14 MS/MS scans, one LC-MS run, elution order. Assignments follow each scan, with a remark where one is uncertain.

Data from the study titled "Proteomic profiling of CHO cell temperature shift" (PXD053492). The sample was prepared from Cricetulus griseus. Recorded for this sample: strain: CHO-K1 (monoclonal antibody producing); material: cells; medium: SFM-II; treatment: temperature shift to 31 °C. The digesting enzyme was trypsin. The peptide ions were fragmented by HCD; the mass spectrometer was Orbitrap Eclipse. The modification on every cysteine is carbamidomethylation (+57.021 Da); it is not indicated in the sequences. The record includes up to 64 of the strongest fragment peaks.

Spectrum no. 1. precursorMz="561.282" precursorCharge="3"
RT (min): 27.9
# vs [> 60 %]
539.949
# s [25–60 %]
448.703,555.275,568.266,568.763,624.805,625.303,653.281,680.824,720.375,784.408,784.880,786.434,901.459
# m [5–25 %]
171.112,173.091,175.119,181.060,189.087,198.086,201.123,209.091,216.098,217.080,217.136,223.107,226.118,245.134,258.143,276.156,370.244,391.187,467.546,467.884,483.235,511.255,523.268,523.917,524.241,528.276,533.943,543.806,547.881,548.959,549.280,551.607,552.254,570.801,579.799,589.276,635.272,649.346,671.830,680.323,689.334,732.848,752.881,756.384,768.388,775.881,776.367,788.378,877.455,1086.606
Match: LGGK[Methyl]LSSEDKETM[Oxidation]EK, probability 85% or other, probability 15%
Chemical formula: C69H120N18O28S
Share of listed intensity explained: 42%
Backbone bonds with an ion: 8 of 14
Peak identities:
  276.156 y2
  524.241 y4
  653.281 y5
  391.187 y6++
  448.703 y7++
  784.880 y14++
  171.112 b2
  370.244 b4
  786.434 b8
  901.459 b9
  579.799 b11++
  258.143 y2-H2O
  635.272 y5-H2O
  752.881 y14-CH4SO++
  775.881 y14-H2O++
  776.367 y14-NH3++
  570.801 b11-H2O++
  539.949 p-CH4SO+++
  555.275 p-H2O+++

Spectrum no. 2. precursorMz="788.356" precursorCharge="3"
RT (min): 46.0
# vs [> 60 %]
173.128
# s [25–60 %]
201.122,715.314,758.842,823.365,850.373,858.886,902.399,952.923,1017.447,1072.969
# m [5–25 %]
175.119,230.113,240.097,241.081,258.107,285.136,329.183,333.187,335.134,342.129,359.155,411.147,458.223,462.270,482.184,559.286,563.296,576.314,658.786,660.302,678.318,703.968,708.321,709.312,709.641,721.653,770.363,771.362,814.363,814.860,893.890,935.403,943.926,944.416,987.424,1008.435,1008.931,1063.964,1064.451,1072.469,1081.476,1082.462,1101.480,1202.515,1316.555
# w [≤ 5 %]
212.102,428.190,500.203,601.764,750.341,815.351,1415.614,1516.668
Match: TVQETSAETVNTNHGDDMVSAR picked at isotope +1, probability 99%
Chemical formula: C93H152N30O40S
Share of listed intensity explained: 75%
Backbone bonds with an ion: 17 of 21
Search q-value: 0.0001
Peak identities:
  175.119 y1
  333.187 y3
  563.296 y5
  678.318 y6
  850.373 y8
  987.424 y9
  1101.480 y10
  1202.515 y11
  601.764 y11++
  1316.555 y12
  658.786 y12++
  1415.614 y13
  708.321 y13++
  1516.668 y14
  758.842 y14++
  823.365 y15++
  858.886 y16++
  902.399 y17++
  952.923 y18++
  1017.447 y19++
  1081.476 y20++
  201.122 b2
  329.183 b3
  458.223 b4
  660.302 y6-H2O
  750.341 y14-NH3++
  814.363 y15-H2O++
  814.860 y15-NH3++
  893.890 y17-NH3++
  943.926 y18-H2O++
  944.416 y18-NH3++
  1008.435 y19-H2O++
  1008.931 y19-NH3++
  1072.469 y20-H2O++
  1072.969 y20-NH3++
  173.128 a2
  230.113 internal QE-CO
  240.097 internal QE-H2O
  258.107 internal QE
  359.155 internal QET

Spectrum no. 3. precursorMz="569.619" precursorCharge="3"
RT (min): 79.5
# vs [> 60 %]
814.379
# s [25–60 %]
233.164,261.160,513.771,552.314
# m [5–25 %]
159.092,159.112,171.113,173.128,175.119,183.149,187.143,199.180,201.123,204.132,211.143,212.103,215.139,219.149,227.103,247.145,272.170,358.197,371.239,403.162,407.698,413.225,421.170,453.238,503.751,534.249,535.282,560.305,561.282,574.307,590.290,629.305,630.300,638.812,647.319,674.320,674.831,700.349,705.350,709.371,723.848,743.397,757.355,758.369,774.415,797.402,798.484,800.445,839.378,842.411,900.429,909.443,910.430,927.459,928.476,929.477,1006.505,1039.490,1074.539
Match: IFVN[Deamidated]GTFIGGATDTHR, probability 95%
Chemical formula: C76H115N21O24
Share of listed intensity explained: 50%
Backbone bonds with an ion: 11 of 15
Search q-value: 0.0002
Peak identities:
  175.119 y1
  413.225 y3
  629.305 y5
  700.349 y6
  757.355 y7
  814.379 y8
  407.698 y8++
  927.459 y9
  1074.539 y10
  674.320 y13++
  723.848 y14++
  797.402 y15++
  261.160 b2
  909.443 y9-H2O
  910.430 y9-NH3
  758.369 b15-NH3++
  233.164 a2
  171.113 internal IG
  219.149 internal FV-CO
  247.145 internal FV
  421.170 internal N[Deamidated]GTF

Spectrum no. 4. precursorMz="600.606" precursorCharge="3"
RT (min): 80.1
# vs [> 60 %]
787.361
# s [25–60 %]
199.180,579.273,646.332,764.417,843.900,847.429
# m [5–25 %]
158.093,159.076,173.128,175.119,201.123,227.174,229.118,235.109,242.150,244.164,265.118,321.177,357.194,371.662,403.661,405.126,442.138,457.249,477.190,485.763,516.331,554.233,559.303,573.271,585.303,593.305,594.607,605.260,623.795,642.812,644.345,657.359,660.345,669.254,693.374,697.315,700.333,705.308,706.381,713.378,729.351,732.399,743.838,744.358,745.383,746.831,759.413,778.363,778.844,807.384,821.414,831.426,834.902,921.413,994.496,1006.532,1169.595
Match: RVFITDDFHDM[Oxidation]M[Dioxidation]PK, probability 90%
Chemical formula: C78H118N20O25S2
Share of listed intensity explained: 25%
Backbone bonds with an ion: 8 of 13
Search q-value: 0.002
Peak identities:
  244.164 y2
  554.233 y4
  669.254 y5
  403.661 y6++
  477.190 y7++
  516.331 b4
  732.399 b6
  847.429 b7
  994.496 b8
  623.795 b10++
  697.315 b11++
  778.844 b12++
  605.260 y5-CH4SO
  371.662 y6-CH4SO++
  579.273 p-CH4SO+++
  594.607 p-H2O+++

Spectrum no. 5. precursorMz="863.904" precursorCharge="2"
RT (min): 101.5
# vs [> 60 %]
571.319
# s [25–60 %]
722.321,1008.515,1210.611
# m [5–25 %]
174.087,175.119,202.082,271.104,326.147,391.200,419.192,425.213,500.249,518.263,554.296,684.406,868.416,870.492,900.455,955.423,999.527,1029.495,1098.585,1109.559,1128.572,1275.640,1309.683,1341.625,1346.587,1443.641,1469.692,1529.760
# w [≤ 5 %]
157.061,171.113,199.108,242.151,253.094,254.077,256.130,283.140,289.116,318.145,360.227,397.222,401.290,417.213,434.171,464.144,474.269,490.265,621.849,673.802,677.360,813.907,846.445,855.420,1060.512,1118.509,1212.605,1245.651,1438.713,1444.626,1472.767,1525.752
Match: NSSYFEEWIPNNVK, probability 75% or other, probability 25%
Peak identities:
  360.227 y3
  474.269 y4
  571.319 y5
  684.406 y6
  870.492 y7
  999.527 y8
  1128.572 y9
  1275.640 y10
  1438.713 y11
  1525.752 y12
  202.082 b2
  289.116 b3
  554.296 y5-NH3
  271.104 b3-H2O
  434.171 b4-H2O
  174.087 a2
  326.147 internal PNN
  397.222 internal WIP
  425.213 internal PNNV

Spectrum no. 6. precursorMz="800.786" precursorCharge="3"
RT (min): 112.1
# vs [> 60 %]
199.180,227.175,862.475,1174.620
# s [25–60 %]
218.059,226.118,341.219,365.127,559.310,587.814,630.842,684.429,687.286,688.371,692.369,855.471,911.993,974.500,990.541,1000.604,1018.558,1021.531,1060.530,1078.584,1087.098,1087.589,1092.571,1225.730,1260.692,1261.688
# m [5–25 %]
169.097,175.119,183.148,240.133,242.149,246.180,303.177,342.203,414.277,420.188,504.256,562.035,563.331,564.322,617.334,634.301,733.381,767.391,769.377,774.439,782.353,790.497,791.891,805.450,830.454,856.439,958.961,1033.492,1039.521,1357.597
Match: LLDLVVHPIPQPSQGLEFIQR picked at isotope +1, probability 99%
Chemical formula: C111H179N29O30
Share of listed intensity explained: 39%
Backbone bonds with an ion: 12 of 20
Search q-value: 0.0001
Peak identities:
  175.119 y1
  303.177 y2
  563.331 y4
  692.369 y5
  805.450 y6
  862.475 y7
  990.541 y8
  1174.620 y10
  587.814 y10++
  1087.098 y19++
  227.175 b2
  342.203 b3
  790.497 b7
  1000.604 b9
  1225.730 b11
  1060.530 y9-NH3
  1078.584 y19-NH3++
  199.180 a2

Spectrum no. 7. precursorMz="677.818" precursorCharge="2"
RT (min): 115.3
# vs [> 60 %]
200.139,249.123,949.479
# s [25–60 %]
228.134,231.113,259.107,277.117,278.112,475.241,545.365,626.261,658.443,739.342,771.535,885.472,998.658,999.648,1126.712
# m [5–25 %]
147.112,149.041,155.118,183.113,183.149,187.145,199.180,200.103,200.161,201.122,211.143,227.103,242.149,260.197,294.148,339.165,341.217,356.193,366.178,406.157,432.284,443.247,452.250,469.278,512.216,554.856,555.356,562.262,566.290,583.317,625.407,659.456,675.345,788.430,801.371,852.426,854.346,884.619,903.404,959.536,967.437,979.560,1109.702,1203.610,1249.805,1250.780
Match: EFEPLLNW[Dioxidation]M[Oxidation]K, probability 90%
Chemical formula: C62H91N13O19S
Share of listed intensity explained: 34%
Backbone bonds with an ion: 8 of 9
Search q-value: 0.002
Peak identities:
  147.112 y1
  294.148 y2
  512.216 y3
  626.261 y4
  739.342 y5
  852.426 y6
  949.479 y7
  475.241 y7++
  277.117 b2
  406.157 b3
  562.262 y4-CH4SO
  675.345 y5-CH4SO
  788.430 y6-CH4SO
  443.247 y7-CH4SO++
  259.107 b2-H2O
  249.123 a2
  341.217 internal LLN

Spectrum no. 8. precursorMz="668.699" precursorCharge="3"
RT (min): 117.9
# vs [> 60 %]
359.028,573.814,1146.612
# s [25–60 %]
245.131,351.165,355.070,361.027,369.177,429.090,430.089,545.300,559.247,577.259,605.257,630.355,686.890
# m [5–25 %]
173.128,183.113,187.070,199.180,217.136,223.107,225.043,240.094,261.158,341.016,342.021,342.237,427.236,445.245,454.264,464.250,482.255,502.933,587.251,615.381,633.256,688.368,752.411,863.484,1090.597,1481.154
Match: EGLSLMLIGPEDVINFKK picked at isotope +1, probability 90%
Chemical formula: C91H151N21O27S
Share of listed intensity explained: 32%
Backbone bonds with an ion: 7 of 17
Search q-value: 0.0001
Peak identities:
  863.484 y7
  545.300 y9++
  1146.612 y10
  573.814 y10++
  630.355 y11++
  686.890 y12++
  752.411 y13++
  187.070 b2
  369.177 b4-H2O
  482.255 b5-H2O
  445.245 internal LSLM

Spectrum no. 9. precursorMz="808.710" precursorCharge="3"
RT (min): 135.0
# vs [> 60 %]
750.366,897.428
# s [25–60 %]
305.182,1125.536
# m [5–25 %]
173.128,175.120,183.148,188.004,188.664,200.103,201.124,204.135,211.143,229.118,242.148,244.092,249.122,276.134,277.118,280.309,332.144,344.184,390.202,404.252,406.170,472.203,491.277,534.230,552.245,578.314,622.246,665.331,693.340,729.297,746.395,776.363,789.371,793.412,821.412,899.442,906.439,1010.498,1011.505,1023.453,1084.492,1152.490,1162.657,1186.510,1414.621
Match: EFFQIQDDYLDLFGDSSVTGK, probability 99%
Chemical formula: C110H158N24O38
Share of listed intensity explained: 72%
Backbone bonds with an ion: 15 of 20
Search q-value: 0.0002
Peptide ends: one end was not made by the enzyme
Peak identities:
  204.135 y2
  305.182 y3
  404.252 y4
  491.277 y5
  578.314 y6
  693.340 y7
  750.366 y8
  897.428 y9
  1010.498 y10
  1125.536 y11
  277.118 b2
  552.245 b4
  665.331 b5
  1023.453 b8
  1186.510 b9
  1414.621 b11
  406.170 b3-H2O
  534.230 b4-H2O
  776.363 b6-NH3
  249.122 a2
  173.128 internal VT-CO
  201.124 internal VT
  229.118 internal LD
  242.148 internal QI
  244.092 internal QD
  276.134 internal FQ
  472.203 internal IQDD

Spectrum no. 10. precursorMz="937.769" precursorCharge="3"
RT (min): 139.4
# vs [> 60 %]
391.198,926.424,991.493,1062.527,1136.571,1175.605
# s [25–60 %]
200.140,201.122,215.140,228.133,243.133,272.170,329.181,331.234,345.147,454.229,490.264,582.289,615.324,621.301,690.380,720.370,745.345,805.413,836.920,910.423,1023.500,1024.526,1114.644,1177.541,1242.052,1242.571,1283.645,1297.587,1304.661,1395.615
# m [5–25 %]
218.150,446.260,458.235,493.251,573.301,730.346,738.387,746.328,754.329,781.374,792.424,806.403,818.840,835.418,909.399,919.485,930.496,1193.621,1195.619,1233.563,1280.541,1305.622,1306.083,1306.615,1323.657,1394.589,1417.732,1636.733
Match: SLQENEEEEIGNLELAWDMLDLAK, carrying a sodium ion in place of a proton (+21.982 Da) at an undetermined site, probability 90%
Peak identities:
  218.150 y2
  331.234 y3
  446.260 y4
  690.380 y6
  805.413 y7
  991.493 y8
  1062.527 y9
  1175.605 y10
  1304.661 y11
  1417.732 y12
  1177.541 y20++
  1242.052 y21++
  1306.083 y22++
  201.122 b2
  329.181 b3
  1280.541 b11
  1394.589 b12
  200.140 y2-H2O
  1233.563 y21-NH3++
  1297.587 y22-NH3++

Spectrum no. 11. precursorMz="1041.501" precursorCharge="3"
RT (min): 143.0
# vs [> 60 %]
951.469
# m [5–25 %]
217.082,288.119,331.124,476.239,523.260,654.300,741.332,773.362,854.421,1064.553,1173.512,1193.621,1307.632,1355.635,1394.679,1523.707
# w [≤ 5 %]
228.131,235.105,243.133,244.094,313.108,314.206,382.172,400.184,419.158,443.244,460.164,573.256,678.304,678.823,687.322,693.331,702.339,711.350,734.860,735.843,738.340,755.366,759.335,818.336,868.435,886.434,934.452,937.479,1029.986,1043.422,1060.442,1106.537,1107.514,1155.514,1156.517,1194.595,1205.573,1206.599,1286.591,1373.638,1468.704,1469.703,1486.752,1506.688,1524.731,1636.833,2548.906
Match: SEAMN[Deamidated]GNLQNILSLLESNELPLSMNSFR, probability 80% or SEAMNGN[Deamidated]LQNILSLLESNELPLSMNSFR, probability 15%
Peak identities under the best match:
  523.260 y4
  654.300 y5
  741.332 y6
  854.421 y7
  951.469 y8
  476.239 y8++
  1064.553 y9
  1307.632 y11
  1394.679 y12
  1523.707 y13
  217.082 b2
  288.119 b3
  419.158 b4
  818.336 b8
  1060.442 b10
  1173.512 b11
  1286.591 b12
  1373.638 b13
  934.452 y8-NH3
  1506.688 y13-NH3
  1043.422 b10-NH3
  1155.514 b11-H2O
  1355.635 b13-H2O
  1468.704 b14-H2O
  1469.703 b14-NH3
  235.105 internal SF
  243.133 internal LE
  244.094 internal NE
  314.206 internal ILS
  331.124 internal ESN
  400.184 internal N[Deamidated]GNL
  460.164 internal ESNE
  1156.517 b11-H2O 13C

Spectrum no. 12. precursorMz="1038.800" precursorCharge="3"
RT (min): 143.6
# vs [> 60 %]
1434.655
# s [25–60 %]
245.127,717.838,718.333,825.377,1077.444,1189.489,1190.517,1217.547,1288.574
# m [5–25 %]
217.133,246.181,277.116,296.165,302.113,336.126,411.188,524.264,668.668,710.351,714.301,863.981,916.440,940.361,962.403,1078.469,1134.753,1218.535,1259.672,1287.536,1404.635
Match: YTQPPTDLWDWFEPFLDDEEDLDVK picked at isotope +1, probability 60% or other, probability 40%
Peak identities:
  246.181 y2
  1077.444 y9
  1434.655 y12
  717.838 y12++
  916.440 b8
  1217.547 b10
  411.188 internal PPTD
  710.351 internal PPTDLW
  718.333 y12++ 13C

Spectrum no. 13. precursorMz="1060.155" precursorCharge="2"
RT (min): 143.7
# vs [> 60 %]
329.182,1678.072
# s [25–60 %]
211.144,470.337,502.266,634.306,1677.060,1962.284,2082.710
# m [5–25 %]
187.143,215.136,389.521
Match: TINIPLLTVVELTQLPLLK picked at isotope +1, probability 60% or other, probability 40%
Peak identities:
  470.337 y4
  1677.060 y15
  215.136 b2
  329.182 b3
  187.143 a2
  211.144 internal IP
  1678.072 y15 13C

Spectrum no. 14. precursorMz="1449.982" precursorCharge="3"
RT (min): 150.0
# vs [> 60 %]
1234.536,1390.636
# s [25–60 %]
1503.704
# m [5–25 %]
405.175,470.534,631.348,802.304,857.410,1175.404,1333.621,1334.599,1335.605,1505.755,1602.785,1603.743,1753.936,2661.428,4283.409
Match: DLEEEGEEDEGLEEDAELLTELQEVLGVDEETELLDDR picked at isotope +1, probability 60% or other, probability 40%
Peak identities:
  405.175 y3
  631.348 y5
  1234.536 y10
  1333.621 y11
  1390.636 y12
  1503.704 y13
  1602.785 y14
  802.304 b7
  1175.404 b10
  857.410 y15-H2O++